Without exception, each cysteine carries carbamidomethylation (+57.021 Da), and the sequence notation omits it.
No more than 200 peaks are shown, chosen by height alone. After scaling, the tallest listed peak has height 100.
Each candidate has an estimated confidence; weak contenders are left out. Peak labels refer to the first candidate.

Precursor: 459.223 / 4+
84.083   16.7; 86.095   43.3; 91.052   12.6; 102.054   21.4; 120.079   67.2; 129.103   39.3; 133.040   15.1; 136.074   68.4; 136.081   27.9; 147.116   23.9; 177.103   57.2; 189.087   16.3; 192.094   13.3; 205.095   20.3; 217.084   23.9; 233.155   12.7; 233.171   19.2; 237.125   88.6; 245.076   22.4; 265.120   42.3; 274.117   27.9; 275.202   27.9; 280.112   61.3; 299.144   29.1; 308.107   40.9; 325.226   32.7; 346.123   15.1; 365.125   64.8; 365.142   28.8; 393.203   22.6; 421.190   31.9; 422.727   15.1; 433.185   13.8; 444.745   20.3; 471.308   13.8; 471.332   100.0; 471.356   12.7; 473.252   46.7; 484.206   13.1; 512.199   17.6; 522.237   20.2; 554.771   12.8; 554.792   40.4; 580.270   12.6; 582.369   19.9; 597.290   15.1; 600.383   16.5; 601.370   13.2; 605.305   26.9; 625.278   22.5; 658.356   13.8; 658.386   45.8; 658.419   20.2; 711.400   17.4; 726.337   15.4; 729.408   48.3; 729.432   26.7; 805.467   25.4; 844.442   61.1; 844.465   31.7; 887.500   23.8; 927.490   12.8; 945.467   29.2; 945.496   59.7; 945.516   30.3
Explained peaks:
m/z 147.12: y(1) +K
m/z 471.33: y(4) +PVK
m/z 600.38: y(5) +E
m/z 729.41: y(6) +E
m/z 844.44: y(7) +D
m/z 422.73: y(7)²⁺
m/z 945.50: y(8) +T
m/z 473.25: y(8)²⁺
m/z 554.77: y(9)²⁺ +Y
m/z 605.31: y(10)²⁺ +T
m/z 205.10: b(2) +GF
m/z 365.13: b(3) +C
m/z 512.20: b(4) +F
m/z 625.28: b(5) +I
m/z 726.34: b(6) +T
m/z 129.10: y(1)-H2O
m/z 582.37: y(5)-H2O
m/z 711.40: y(6)-H2O
m/z 927.49: y(8)-H2O
m/z 177.10: a(2)
m/z 484.21: a(4)
m/z 597.29: a(5)
m/z 189.09: internal-TD-CO
m/z 217.08: internal-TD
m/z 237.13: internal-TY-CO
m/z 245.08: internal-DE
m/z 265.12: internal-TY
m/z 280.11: internal-FC-CO
m/z 308.11: internal-FC
m/z 325.23: internal-PVK
m/z 421.19: internal-CFI
m/z 522.24: internal-CFIT
m/z 84.08: immonium K-NH3
m/z 86.10: immonium L/I
m/z 102.05: immonium E
m/z 120.08: immonium F
m/z 136.07: immonium Y
Top hit: GFCFITYTDEEPVKK (prob. 99%)
Mods: only the fixed ones
Molecular formula: C84H124N18O26S
Explained intensity: 68%
Bond coverage: 11 of 14
From protein: Heterogeneous nuclear ribonucleoprotein D-like (HNRNPDL, O14979)
Protein positions: 275-289
Species: Homo sapiens
Residues the ladder does not order: G1-F2, P12-K14

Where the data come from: The sample was prepared from Homo sapiens. Sample conditions: material: induced pluripotent stem cells; strain: 32R1-P32. Peptides were produced with trypsin as the protease. Instrument | TripleTOF 5600.